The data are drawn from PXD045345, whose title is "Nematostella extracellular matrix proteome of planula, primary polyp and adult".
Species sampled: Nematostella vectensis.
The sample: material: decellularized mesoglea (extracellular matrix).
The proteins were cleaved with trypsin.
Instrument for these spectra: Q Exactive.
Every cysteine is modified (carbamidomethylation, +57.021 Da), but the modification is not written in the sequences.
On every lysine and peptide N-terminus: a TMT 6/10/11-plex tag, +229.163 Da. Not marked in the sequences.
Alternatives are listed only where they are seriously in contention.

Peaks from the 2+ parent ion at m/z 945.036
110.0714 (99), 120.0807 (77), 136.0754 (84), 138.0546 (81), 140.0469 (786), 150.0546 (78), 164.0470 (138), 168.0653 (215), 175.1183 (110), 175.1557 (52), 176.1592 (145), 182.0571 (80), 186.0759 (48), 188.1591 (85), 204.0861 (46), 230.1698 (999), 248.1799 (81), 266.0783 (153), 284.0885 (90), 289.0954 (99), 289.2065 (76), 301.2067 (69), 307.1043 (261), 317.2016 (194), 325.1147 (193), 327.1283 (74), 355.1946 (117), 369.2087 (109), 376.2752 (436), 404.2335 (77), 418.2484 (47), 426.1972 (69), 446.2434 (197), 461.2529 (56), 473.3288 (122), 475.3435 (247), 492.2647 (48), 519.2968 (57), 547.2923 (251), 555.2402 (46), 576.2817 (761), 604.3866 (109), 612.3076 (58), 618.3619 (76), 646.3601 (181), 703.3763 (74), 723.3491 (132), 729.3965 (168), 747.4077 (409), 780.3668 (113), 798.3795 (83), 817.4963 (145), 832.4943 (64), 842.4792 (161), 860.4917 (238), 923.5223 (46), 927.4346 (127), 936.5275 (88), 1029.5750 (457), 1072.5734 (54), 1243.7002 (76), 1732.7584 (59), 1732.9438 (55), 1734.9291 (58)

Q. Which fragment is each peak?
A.
  230.1698 whole tag
  1029.5750 y7
  376.2752 y1
  747.4077 b5
  547.2923 b3
  475.3435 y2
  860.4917 b6
  446.2434 b2
  317.2016 b1
  646.3601 b4
  729.3965 b5-H2O
  842.4792 b6-H2O
  817.4963 y5
  604.3866 y3
  936.5275 p-NH3++
  1243.7002 y9
  289.2065 a1
  618.3619 a4
  327.1283 int. PDN
  426.1972 int. PDNV
  832.4943 a6
  519.2968 a3
  1072.5734 b8
  418.2484 a2
  555.2402 int. PDNVE

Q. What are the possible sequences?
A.
  SETVTIPDNVEVK (prob. 0.99)

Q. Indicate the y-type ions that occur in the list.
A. y1, y2, y3, y5, y7 and y9.

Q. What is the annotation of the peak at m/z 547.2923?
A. The m/z 547.2923 peak is b3, meaning the first 3 residues (SET), charge 1+.

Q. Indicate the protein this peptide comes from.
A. Large ribosomal subunit protein uL6 (NEMVEDRAFT_v1g242566, A7S3C2), residues 7 to 19.

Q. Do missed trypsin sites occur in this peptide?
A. No missed cleavages.